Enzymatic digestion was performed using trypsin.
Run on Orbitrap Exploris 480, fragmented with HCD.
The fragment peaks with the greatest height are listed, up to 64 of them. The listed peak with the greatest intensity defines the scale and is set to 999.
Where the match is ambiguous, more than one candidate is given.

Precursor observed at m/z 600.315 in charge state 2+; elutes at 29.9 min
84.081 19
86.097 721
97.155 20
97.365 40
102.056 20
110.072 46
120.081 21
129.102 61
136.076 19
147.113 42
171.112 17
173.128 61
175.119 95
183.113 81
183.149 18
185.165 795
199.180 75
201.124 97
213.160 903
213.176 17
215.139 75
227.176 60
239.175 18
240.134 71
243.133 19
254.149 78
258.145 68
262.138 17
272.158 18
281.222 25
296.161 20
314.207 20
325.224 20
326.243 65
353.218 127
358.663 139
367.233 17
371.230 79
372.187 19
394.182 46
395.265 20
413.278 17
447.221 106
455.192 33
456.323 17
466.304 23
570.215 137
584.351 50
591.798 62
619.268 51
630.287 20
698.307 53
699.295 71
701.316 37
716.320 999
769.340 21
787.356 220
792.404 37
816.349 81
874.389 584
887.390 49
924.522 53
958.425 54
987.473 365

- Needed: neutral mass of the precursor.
  1198.615 Da, where the mass equals 2 times (m/z − 1.00728).

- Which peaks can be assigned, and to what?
  147.113 y1, 262.138 y2, 447.221 y4, 619.268 y6, 716.320 y7, 358.663 y7(2+), 787.356 y8, 394.182 y8(2+), 874.389 y9, 987.473 y10, 213.160 b2, 326.243 b3, 413.278 b4, 129.102 y1-H2O, 698.307 y7-H2O, 699.295 y7-NH3, 769.340 y8-H2O, 395.265 b4-H2O, 466.304 b5-H2O, 185.165 a2, 591.798 prec-NH3(2+), 173.128 internal IS-CO, 183.113 internal IS-H2O, 199.180 internal LI-CO, 201.124 internal IS, 227.176 internal LI, 254.149 internal ISA-H2O, 272.158 internal ISA, 314.207 internal LIS, 570.215 internal PGDNAD, 84.081 Imm-K-NH3, 86.097 Imm-L/I

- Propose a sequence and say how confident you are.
  VLISAPGDNADK
How sure: 99%

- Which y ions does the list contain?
  y1, y2, y4, y6, y7, y8, y9 and y10.

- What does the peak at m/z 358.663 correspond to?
  Peak at m/z 358.663, assigned y7(2+): the last 7 residues (PGDNADK), charge 2+.